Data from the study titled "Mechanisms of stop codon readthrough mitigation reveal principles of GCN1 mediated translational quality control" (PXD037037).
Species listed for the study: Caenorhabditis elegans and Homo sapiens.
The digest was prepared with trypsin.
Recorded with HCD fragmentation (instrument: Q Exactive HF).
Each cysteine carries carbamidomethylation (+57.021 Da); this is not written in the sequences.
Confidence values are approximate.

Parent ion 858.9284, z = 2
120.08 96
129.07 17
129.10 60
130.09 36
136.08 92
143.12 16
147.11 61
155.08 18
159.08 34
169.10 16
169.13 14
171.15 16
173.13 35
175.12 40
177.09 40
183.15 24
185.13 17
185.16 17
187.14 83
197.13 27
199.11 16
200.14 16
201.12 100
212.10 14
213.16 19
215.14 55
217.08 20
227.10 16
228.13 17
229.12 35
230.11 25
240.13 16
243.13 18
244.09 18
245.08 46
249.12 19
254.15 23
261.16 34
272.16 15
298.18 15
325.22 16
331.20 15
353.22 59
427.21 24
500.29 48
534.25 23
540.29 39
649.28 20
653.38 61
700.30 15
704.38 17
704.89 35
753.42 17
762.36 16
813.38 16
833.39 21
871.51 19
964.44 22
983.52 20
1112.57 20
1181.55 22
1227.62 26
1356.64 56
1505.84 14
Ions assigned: 177.09 -> y2, 427.21 -> b4, 540.29 -> b5, 653.38 -> b6, 983.52 -> b10, 1112.57 -> b11, 1227.62 -> b12, 1356.64 -> b13, 159.08 -> y2-H2O, 230.11 -> y3-H2O, 254.15 -> internal LAS-H2O, 272.16 -> internal LAS, 120.08 -> Imm-F
Ranking: {"AFAHLITTGAQ(deam)DELASA": "very high"}
Chemical formula: C75H117N19O27
Theoretical neutral mass: 1715.8366 Da
Share of listed intensity explained: 25%
Backbone bonds with an ion: 8 of 16
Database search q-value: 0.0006
Neutral mass: 1715.842 Da
Stretches of unproven order: A1-H4, T7-A10, L14-A15, S16-A17